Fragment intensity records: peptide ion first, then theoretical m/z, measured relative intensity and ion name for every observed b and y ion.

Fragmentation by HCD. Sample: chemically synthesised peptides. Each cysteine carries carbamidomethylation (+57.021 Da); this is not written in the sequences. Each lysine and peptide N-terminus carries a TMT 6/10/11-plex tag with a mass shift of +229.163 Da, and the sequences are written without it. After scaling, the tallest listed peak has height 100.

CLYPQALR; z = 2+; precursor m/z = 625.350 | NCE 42
BEGIN PEAKS
175.119[81] [y1]
288.203[6] [y2]
359.240[7] [y3]
390.201[72] [b1]
487.299[2] [y4]
503.285[78] [b2]
584.352[27] [y5]
666.348[100] [b3]
747.415[13] [y6]
860.499[15] [y7]
891.460[13] [b5]
962.497[5] [b6]
END PEAKS

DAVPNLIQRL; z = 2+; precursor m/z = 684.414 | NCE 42
BEGIN PEAKS
132.102[2] [y1]
288.203[7] [y2]
345.197[61] [b1]
416.234[82] [b2]
512.319[2] [y9^2]
515.303[100] [b3]
529.346[5] [y4]
612.355[2] [b4]
618.867[3] [b9^2]
642.430[4] [y5]
726.398[43] [b5]
756.473[2] [y6]
839.482[21] [b6]
853.525[26] [y7]
952.567[8] [b7]
1023.631[21] [y9]
1080.625[2] [b8]
END PEAKS

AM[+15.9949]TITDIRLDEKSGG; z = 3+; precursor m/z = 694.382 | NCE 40
BEGIN PEAKS
301.207[13] [b1]
448.243[2] [b2]
545.806[2] [y8^2]
549.290[3] [b3]
577.351[7] [y4]
602.348[100] [y9^2]
659.862[3] [y10^2]
662.374[2] [b4]
688.376[3] [b10^2]
706.393[12] [y5]
766.928[10] [y12^2]
817.452[3] [y13^2]
821.420[9] [y6]
878.449[5] [b6]
931.526[8] [b12^2]
934.504[8] [y7]
END PEAKS

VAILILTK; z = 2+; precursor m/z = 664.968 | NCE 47
BEGIN PEAKS
329.239[64] [b1]
376.276[33] [y1]
400.276[100] [b2]
477.323[31] [y2]
513.360[67] [b3]
590.407[22] [y3]
626.444[45] [b4]
703.492[10] [y4]
739.528[13] [b5]
816.576[7] [y5]
852.612[3] [b6]
929.660[2] [y6]
1000.697[2] [y7]
END PEAKS

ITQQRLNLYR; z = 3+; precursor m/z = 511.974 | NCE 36
BEGIN PEAKS
175.119[100] [y1]
338.182[15] [y2]
343.254[31] [b1]
428.764[23] [b5^2]
444.302[31] [b2]
451.266[15] [y3]
485.306[8] [b6^2]
542.327[92] [b7^2]
565.309[46] [y4]
572.361[31] [b3]
596.333[31] [y9^2]
598.869[54] [b8^2]
678.393[46] [y5]
680.401[46] [b9^2]
700.419[8] [b4]
END PEAKS

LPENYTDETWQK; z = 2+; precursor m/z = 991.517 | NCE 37
BEGIN PEAKS
343.254[100] [b1]
376.276[66] [y1]
440.307[3] [b2]
504.334[37] [y2]
569.350[12] [b3]
683.393[15] [b4]
690.414[27] [y3]
791.461[25] [y4]
846.456[8] [b5]
920.504[25] [y5]
947.504[5] [b6]
1035.531[14] [y6]
1062.531[20] [b7]
1136.578[17] [y7]
1191.573[9] [b8]
1292.621[7] [b9]
1299.642[11] [y8]
1413.685[8] [y9]
1542.727[4] [y10]
1606.759[3] [b11]
1639.780[24] [y11]
END PEAKS

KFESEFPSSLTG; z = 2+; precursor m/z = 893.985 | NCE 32
BEGIN PEAKS
177.087[16] [y2]
290.171[2] [y3]
561.288[17] [y6]
587.428[11] [b1]
613.845[100] [b6^2]
662.371[20] [b7^2]
705.887[39] [b8^2]
708.356[3] [y7]
734.497[3] [b2]
749.403[38] [b9^2]
805.945[10] [b10^2]
856.469[6] [b11^2]
863.539[7] [b3]
950.571[4] [b4]
1079.614[25] [b5]
1226.682[22] [b6]
1410.767[2] [b8]
1497.799[1] [b9]
END PEAKS